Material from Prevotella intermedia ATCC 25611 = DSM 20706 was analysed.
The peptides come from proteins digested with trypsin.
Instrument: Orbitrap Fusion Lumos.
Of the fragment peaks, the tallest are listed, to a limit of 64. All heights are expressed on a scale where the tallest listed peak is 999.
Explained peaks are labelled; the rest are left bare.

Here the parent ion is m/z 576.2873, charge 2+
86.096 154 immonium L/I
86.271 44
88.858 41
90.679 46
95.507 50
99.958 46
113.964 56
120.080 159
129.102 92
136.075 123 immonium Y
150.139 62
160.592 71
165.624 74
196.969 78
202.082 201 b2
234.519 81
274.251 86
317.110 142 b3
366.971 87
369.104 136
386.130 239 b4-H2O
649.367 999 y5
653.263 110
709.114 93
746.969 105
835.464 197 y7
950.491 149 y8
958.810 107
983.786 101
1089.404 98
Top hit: SNDSVPTLYR (confidence 90%)
Modified residues: none
Monoisotopic mass: 1150.5619 Da
Precursor mass error: -1.6 ppm
Share of listed intensity explained: 55%
Bonds covered: 3 of 9
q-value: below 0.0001
Stretches of unproven order: S1-N2, S4-V5, P6-R10